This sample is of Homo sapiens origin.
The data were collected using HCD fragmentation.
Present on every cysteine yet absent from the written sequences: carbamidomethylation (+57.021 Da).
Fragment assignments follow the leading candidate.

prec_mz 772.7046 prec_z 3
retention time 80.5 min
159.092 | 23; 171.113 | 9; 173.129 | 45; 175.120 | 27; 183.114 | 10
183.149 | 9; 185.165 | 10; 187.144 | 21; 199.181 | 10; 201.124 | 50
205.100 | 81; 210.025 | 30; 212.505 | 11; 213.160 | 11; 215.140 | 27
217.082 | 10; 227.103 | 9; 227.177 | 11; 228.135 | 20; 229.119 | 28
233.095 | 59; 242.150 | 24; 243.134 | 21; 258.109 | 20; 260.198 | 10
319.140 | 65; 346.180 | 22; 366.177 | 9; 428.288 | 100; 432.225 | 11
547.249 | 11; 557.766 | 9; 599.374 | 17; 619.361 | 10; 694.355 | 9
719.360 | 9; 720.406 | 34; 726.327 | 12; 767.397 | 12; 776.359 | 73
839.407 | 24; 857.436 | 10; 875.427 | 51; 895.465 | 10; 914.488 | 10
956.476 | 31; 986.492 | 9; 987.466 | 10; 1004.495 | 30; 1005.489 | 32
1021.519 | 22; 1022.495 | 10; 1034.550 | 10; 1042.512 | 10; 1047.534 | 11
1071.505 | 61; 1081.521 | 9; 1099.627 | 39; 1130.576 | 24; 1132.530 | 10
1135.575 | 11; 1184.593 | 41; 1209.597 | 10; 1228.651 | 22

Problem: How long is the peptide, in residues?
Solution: It contains 19 residues.

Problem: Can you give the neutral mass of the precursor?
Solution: First m/z − 1.00728, then × 3: 2315.092 Da.

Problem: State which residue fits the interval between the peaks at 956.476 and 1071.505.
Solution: A residue mass of 115.027, that of aspartate (D), matches the observed gap of 115.029.

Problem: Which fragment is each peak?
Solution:
205.100: a2
233.095: b2
319.140: y2
346.180: b3
366.177: int DLH
432.225: y3
547.249: y4
557.766: y9-H2O(2+)
776.359: y6
875.427: y7
956.476: b8
1042.512: y17(2+)
1071.505: b9
1132.530: y9
1184.593: b10

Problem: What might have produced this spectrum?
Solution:
- TMLITHMQDLQEVTQDLHY (high, 99%)

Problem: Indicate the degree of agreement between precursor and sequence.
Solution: Compared with the calculated m/z (772.7048), the error amounts to -0.3 ppm.

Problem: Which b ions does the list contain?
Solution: b2, b3, b8, b9 and b10.

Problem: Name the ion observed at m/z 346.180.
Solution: What appears at m/z 346.180 is b3, namely the first 3 residues (TML), charge 1+.

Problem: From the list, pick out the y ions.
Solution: y2, y3, y4, y6, y7, y9 and y17.